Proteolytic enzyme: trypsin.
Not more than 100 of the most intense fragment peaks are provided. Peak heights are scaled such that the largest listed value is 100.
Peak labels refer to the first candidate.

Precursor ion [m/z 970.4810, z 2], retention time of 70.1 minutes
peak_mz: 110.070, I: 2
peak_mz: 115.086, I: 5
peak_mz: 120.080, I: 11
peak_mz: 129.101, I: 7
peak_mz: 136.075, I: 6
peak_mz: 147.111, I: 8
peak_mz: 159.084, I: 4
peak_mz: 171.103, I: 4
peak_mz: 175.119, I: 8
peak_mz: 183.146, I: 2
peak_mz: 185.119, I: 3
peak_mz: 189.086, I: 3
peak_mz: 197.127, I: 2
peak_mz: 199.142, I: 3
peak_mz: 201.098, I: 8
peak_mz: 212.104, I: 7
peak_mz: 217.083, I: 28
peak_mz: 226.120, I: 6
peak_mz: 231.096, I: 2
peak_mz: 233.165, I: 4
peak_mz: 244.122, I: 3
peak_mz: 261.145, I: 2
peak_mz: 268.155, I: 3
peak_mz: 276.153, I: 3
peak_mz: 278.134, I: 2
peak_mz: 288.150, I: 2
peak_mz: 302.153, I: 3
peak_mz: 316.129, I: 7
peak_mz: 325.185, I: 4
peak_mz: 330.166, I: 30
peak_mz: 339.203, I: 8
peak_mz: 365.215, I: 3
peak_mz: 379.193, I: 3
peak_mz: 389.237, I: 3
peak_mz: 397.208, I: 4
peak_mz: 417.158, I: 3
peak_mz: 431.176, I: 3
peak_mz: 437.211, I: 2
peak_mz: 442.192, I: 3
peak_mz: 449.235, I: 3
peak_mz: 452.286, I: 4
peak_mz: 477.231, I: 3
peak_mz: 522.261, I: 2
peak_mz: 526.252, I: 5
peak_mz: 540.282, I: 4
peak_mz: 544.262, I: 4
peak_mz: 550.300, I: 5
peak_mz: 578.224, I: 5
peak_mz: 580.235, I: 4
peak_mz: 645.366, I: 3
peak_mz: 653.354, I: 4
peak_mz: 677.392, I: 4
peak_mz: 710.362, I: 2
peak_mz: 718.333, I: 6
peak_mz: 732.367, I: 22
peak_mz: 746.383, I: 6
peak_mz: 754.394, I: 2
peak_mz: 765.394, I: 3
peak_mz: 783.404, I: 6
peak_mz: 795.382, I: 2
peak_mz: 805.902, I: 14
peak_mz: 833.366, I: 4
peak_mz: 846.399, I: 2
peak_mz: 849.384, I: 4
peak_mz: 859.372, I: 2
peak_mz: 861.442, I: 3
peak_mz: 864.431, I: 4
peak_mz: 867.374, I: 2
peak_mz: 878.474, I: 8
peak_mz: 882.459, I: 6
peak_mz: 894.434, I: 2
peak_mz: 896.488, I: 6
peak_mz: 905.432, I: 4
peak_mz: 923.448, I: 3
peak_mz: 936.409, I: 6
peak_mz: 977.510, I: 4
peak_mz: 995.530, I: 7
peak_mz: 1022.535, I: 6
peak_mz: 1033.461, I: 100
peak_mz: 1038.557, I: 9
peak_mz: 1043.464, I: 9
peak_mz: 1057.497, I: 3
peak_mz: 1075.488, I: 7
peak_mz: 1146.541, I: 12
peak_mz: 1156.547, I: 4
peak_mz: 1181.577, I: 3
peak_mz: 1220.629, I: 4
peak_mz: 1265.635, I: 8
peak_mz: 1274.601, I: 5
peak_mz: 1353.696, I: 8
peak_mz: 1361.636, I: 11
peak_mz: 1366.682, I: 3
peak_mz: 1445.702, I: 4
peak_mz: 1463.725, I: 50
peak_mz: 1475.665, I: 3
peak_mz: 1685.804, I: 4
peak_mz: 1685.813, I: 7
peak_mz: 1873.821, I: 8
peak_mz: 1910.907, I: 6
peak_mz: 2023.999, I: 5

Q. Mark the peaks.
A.
mz,ion
147.111,y1
276.153,y2
389.237,y3
746.383,y6
1022.535,y8
1265.635,y10
1366.682,y11
1463.725,y12
732.367,y12++
805.902,y13++
217.083,b2
330.166,b3
477.231,b4
129.101,y1-H2O
1445.702,y12-H2O
189.086,a2
442.192,internal PTQD
120.080,imm F
136.075,imm Y

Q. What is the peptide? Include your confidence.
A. SELFPTQDLYDELIEK
Est. probability: 0.99

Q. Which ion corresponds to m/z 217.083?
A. The identity of the m/z 217.083 peak is b2: the first 2 residues (SE), charge 1+.